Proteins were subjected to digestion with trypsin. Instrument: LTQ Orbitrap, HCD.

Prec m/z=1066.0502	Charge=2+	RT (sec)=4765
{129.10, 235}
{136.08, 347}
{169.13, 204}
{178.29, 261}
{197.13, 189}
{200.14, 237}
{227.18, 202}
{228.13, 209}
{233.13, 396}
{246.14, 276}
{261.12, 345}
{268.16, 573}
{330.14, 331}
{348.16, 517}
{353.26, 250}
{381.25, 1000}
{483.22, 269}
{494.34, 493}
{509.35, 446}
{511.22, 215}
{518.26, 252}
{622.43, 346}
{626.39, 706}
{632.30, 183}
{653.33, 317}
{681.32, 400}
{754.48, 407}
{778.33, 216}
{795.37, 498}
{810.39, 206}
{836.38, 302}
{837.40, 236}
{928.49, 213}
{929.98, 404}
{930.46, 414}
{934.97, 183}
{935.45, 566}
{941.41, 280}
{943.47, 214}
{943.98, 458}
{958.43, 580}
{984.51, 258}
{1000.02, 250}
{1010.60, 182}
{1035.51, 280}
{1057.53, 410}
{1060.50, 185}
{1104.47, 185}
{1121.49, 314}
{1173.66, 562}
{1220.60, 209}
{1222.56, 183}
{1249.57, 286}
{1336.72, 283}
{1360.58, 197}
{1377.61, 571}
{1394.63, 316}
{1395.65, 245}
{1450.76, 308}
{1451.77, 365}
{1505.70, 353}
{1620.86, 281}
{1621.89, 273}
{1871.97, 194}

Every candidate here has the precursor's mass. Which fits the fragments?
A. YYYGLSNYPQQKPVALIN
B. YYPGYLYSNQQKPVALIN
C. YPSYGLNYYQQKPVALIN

The answer is C, YPSYGLNYYQQKPVALIN. Matched ions (b and y): 11 for A, 11 for B and 21 for C.

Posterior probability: 99%
Fragment assignments: 246.14 [y2]; 626.39 [y6]; 754.48 [y7]; 1010.60 [y9]; 1173.66 [y10]; 1336.72 [y11]; 1450.76 [y12]; 1620.86 [y14]; 984.51 [y17^2]; 261.12 [b2]; 348.16 [b3]; 511.22 [b4]; 681.32 [b6]; 795.37 [b7]; 958.43 [b8]; 1121.49 [b9]; 1249.57 [b10]; 1377.61 [b11]; 1505.70 [b12]; 943.47 [b16^2]; 1000.02 [b17^2]; 228.13 [y2-18]; 330.14 [b3-18]; 778.33 [b7-17]; 941.41 [b8-17]; 1104.47 [b9-17]; 1360.58 [b11-17]; 934.97 [b16-17^2]; 233.13 [a2]; 483.22 [a4]; 653.33 [a6]; 1057.53 [parent-17^2]; 169.13 [int(PV-28)]; 197.13 [int(PV)]; 227.18 [int(LI)]; 268.16 [int(PVA)]; 381.25 [int(PVAL)]; 494.34 [int(PVALI)]; 518.26 [int(PSYGL)]; 632.30 [int(PSYGLN)]; 136.08 [imm(Y)]; 943.98 [b16^2 M+1]; 1451.77 [y12 M+1]